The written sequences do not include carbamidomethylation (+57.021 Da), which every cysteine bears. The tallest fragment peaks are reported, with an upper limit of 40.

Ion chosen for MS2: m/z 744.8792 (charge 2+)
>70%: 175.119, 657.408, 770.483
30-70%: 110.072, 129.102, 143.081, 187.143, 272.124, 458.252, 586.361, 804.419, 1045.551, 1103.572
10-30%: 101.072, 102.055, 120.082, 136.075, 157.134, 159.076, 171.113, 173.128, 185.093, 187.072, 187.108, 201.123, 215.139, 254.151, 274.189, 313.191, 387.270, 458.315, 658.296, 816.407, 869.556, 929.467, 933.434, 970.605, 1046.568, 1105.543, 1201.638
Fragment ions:
- E immonium, 102.06
- b2, 159.08
- y1, 175.12
- y2, 274.19
- y9, 1045.55
- y11, 1201.64
Suggested sequence: TGEGVSDLLDEVVR
Conf.: 90%
Mods: none
Precursor error: -1.9 ppm
Share of listed intensity explained: 16%
Cleavages seen: 5 of 13
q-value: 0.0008
Protein: Elongation factor 4 (lepA, P9WK97)
Location: 212-225
Measured neutral mass: 1487.744 Da
Residues the ladder does not order: T1-G2, G4-V5, S6-V12

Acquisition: Material from Mycobacterium tuberculosis was analysed. Experimental condition: material: cells; medium: Middlebrook 7H9 with OADC; extract: whole-cell lysate, in-gel trypsin digest. The peptides result from digestion with trypsin. MS instrument: Q Exactive.